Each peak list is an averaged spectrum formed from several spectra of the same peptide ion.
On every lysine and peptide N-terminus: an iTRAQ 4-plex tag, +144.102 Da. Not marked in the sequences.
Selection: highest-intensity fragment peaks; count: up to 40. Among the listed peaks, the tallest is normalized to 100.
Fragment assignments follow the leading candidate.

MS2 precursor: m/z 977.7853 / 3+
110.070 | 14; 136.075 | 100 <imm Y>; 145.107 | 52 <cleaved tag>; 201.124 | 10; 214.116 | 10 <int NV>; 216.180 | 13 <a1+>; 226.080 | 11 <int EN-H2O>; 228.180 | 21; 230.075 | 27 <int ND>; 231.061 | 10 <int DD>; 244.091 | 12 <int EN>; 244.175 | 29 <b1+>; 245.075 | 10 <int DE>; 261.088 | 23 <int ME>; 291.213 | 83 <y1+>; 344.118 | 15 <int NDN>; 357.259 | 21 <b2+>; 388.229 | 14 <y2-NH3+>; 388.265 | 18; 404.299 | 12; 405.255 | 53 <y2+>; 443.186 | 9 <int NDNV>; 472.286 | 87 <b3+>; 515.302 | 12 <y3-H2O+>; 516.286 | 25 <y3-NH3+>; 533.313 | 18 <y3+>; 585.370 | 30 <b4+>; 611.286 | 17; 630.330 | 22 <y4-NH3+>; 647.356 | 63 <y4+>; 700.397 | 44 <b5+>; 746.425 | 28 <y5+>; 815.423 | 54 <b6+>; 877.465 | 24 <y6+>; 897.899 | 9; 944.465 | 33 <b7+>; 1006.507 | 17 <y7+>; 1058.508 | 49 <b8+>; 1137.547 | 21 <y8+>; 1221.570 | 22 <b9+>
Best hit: VIDLDDENYMNDNVMEMVNQNK
Confidence: 99%
PTMs: only the fixed ones
Chemical formula: C116[13C]6H195N31[15N]2O44S3
Calculated monoisotopic mass: 2930.3340 Da

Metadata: This one is from Plasmodium falciparum. The spectra were recorded with HCD fragmentation.